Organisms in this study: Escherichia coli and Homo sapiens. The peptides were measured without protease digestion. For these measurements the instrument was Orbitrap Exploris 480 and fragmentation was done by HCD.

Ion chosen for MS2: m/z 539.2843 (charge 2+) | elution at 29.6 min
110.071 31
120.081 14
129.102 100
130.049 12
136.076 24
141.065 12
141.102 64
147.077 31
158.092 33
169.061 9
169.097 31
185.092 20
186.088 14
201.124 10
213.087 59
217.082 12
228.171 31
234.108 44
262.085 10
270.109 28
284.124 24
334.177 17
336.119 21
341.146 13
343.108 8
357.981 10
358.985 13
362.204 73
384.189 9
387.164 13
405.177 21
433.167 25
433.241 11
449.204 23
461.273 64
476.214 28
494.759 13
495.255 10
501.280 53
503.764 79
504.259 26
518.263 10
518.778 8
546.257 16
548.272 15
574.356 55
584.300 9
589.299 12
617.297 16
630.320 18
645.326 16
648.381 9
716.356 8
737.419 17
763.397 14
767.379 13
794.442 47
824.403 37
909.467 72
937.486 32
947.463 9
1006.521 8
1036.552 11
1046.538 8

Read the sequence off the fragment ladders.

The precursor's neutral mass is 1076.554 Da, given m/z 539.2843 and charge 2+.

y series (read from the C-terminus; start 19.018, water plus a proton):
y1 147.077: +128.059 = Q
y2 234.108: +87.031 = S
y3 362.204: +128.096 = K
y4 461.273: +99.069 = V
y5 574.356: +113.083 = L/I
y6 737.419: +163.063 = Y
y7 794.442: +57.023 = G
y8 909.467: +115.025 = D
y9 1006.521: +97.054 = P
Intact peptide (MH+) less the final y ion: 71.04 = A

b ions read from the N-terminal end; the starting point is a proton (1.007):
b2 169.097: +168.090 = perhaps A + P (order unknown)
b3 284.124: +115.027 = D
b4 341.146: +57.022 = G
b6 617.297: +276.151 = perhaps L/I + Y (order unknown)
b7 716.356: +99.059 = V
Remaining mass between the last b ion and MH+ - H2O: 343.19 = a gap, left open

Peptide matched to the spectrum: APDGYIVKSQ, computed mass 1076.550 Da. The steps do not tell L from I, so the letters chosen there are not shown by the ladders.

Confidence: 99%
What each peak is:
  130.049 y1-NH3
  136.076 imm(Y)
  141.102 a2
  147.077 y1
  169.097 b2
  185.092 int PD-CO
  213.087 int PD
  217.082 y2-NH3
  228.171 int VK
  234.108 y2
  270.109 int PDG
  284.124 b3
  334.177 int GYI
  336.119 int DGY
  341.146 b4
  362.204 y3
  449.204 int DGYI
  461.273 y4
  494.759 y9-H2O 2+
  495.255 y9-NH3 2+
  503.764 y9 2+
  546.257 int PDGYI
  574.356 y5
  589.299 a6
  617.297 b6
  645.326 int PDGYIV
  716.356 b7
  737.419 y6
  794.442 y7
  909.467 y8
  1006.521 y9
Probably co-isolated: NANM[Oxidation]MVLGHEPRQT/3 at m/z 538.59, with b2 186.088, y4 501.280, y5 630.320, y6 767.379, y7 824.403, y8 937.486, y9 1036.552